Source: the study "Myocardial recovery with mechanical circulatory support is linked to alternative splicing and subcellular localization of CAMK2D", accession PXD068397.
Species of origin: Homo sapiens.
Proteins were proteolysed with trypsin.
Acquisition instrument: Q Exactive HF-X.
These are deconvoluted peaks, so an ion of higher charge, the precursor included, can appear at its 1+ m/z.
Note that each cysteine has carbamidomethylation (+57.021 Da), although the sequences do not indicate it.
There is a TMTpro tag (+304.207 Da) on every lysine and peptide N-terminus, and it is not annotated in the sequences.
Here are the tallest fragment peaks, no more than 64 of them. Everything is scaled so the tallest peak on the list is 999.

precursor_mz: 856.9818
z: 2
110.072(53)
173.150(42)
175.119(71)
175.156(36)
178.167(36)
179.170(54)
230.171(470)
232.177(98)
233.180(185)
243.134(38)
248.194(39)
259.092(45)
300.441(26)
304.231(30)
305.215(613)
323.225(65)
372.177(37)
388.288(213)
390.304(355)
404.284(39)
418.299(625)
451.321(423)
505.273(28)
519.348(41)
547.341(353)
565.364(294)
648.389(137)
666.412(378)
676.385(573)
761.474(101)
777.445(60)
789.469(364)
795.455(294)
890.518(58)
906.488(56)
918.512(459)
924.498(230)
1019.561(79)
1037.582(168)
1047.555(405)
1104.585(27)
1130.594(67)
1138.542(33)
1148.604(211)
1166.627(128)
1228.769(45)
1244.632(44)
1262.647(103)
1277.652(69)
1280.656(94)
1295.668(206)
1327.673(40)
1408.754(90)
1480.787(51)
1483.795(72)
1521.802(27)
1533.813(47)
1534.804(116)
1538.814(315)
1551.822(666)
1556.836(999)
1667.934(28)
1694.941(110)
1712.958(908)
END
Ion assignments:
- y1+, 451.321
- y2+, 565.364
- y3+, 666.412
- y4+, 795.455
- y5+, 924.498
- y6+, 1037.582
- y7+, 1166.627
- y8+, 1295.668
- b1+, 418.299
- b2+, 547.341
- b3+, 676.385
- b4+, 789.469
- b5+, 918.512
- b6+, 1047.555
- b7+, 1148.604
- b8+, 1262.647
- y4-H2O+, 777.445
- y5-H2O+, 906.488
- y8-H2O+, 1277.652
- b7-H2O+, 1130.594
- b8-H2O+, 1244.632
- a1+, 390.304
- a2+, 519.348
- a3+, 648.389
- a4+, 761.474
- a5+, 890.518
- a6+, 1019.561
- p+, 1712.958
- EL internal, 243.134
- EE internal, 259.092
- EEL internal, 372.177
- tag ion, 305.215
Rank 1: IEELEETNK (99%)
Molecular formula: C62[13C]14H127N13[15N]4O26
Monoisotopic mass: 1711.9489 Da
Share of listed intensity explained: 65%
Precursor neutral mass: 1711.949 Da